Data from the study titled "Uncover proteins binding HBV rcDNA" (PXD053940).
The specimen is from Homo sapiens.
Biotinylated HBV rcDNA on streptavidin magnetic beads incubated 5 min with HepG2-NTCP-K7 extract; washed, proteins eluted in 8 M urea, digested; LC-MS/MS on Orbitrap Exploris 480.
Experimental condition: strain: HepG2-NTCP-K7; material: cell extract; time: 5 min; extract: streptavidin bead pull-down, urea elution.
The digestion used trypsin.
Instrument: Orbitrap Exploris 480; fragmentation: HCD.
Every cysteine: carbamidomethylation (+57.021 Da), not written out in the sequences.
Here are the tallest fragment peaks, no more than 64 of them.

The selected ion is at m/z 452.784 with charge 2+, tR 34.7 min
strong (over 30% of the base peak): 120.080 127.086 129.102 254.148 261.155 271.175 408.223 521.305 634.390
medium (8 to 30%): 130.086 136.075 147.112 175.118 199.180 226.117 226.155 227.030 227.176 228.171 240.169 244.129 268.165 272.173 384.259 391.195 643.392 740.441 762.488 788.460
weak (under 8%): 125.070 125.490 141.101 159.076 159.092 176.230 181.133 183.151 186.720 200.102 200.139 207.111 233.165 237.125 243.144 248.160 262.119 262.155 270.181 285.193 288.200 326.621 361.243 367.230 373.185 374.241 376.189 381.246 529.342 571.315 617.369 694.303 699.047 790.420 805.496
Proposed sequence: KAAIVFQK [likely]
Neutral mass: 903.553 Da
Labelled peaks: 147.112 y1; 521.305 y4; 261.155 y4 2+; 634.390 y5; 200.139 b2; 271.175 b3; 384.259 b4; 129.102 y1-H2O; 130.086 y1-NH3; 617.369 y5-NH3; 254.148 b3-NH3; 367.230 b4-NH3; 233.165 b5-H2O 2+; 740.441 b7-H2O; 120.080 imm. F